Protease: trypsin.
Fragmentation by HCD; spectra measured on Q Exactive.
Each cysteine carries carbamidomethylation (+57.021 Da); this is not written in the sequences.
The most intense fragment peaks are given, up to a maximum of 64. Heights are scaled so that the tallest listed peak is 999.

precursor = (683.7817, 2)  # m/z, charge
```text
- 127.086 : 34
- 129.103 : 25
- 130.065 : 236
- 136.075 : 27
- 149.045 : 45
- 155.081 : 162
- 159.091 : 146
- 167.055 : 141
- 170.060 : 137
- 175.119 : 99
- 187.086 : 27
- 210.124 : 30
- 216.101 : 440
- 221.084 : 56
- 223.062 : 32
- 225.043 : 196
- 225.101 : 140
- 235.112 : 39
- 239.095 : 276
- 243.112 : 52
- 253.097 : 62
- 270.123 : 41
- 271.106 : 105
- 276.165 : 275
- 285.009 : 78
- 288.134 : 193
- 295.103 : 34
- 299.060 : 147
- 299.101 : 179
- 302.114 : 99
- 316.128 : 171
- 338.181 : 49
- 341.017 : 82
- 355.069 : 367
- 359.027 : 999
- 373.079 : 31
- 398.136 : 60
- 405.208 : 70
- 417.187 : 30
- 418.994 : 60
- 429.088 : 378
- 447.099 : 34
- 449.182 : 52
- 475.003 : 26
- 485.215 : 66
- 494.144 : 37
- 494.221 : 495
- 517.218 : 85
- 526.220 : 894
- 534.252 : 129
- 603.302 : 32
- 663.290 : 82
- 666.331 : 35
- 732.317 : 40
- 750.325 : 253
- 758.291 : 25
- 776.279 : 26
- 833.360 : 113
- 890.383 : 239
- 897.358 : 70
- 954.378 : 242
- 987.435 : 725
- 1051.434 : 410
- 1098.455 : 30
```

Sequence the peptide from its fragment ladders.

From precursor m/z 683.7817 and charge 2+, the neutral mass comes to 1365.549 Da.

For the y series, read from the C-terminus and start from water plus a proton (19.018):
y1 175.119: +156.101 = R
y2 276.165: +101.046 = T
y3 405.208: +129.043 = E
y4 534.252: +129.044 = E
y5 663.290: +129.038 = E
y6 750.325: +87.035 = S
y7 897.358: +147.033 = M(+15.99)
y8 954.378: +57.020 = G
y9 1051.434: +97.056 = P
Taking the last y ion from MH+ leaves 315.12 = maybe E + W; order not shown

Putting the steps together: <gap 315.12>PGM(ox)SEEETR. This is not a full sequence.

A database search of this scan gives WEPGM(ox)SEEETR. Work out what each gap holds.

315.12 Da is WE, whose residues add up to 315.122.
Calculated mass 1365.551 Da; observed 1365.549 Da.

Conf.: 0.99
Peaks accounted for: [(159.091, "imm(W)"), (175.119, "y1+"), (276.165, "y2+"), (288.134, "a2+"), (302.114, "int. PGM(ox)"), (316.128, "b2+"), (405.208, "y3+"), (417.187, "y7-CH4SO++"), (449.182, "y7++"), (494.221, "y9-CH4SO++"), (517.218, "y4-NH3+"), (526.220, "y9++"), (534.252, "y4+"), (663.290, "y5+"), (732.317, "y6-H2O+"), (750.325, "y6+"), (833.360, "y7-CH4SO+"), (890.383, "y8-CH4SO+"), (897.358, "y7+"), (954.378, "y8+"), (987.435, "y9-CH4SO+"), (1051.434, "y9+")]